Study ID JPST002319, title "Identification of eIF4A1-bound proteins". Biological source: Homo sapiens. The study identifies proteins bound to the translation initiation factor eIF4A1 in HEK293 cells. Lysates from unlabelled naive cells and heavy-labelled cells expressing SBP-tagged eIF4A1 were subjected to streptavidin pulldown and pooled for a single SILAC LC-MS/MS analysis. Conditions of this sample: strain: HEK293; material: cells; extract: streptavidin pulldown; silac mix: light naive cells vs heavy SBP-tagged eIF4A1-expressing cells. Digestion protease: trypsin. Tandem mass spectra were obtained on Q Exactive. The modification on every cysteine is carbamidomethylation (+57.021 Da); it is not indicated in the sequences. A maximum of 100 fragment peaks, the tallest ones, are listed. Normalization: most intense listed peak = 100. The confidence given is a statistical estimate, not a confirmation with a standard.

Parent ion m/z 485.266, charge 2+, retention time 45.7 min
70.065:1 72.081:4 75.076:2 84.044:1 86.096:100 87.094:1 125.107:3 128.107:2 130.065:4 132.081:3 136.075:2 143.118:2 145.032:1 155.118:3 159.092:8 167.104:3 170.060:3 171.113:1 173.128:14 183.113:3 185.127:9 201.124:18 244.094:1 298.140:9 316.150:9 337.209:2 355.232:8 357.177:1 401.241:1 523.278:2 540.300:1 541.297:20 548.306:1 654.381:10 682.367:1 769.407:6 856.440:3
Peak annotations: 185.127 is y1 +R[+10.0083], 355.232 is y3 +GI, 541.297 is y5 +GE, 654.381 is y6 +I, 769.407 is y7 +D, 856.440 is y8 +S, 201.124 is b2 +LS, 316.150 is b3 +D, 183.113 is b2-H2O, 298.140 is b3-H2O, 173.128 is a2, 143.118 is internal IG-CO, 171.113 is internal IG, 244.094 is internal GEG, 357.177 is internal IGEG, 84.044 is E-H2O immonium, 86.096 is L/I immonium
Best candidate: LSDIGEGIR[+10.0083]
Confidence: secure
Calculated mass: 968.5166 Da; Matched intensity: 82%; From protein: Lipoamide acyltransferase component of branched-chain alpha-keto acid dehydrogenase complex, mitochondrial (DBT, P11182); Taxon: Homo sapiens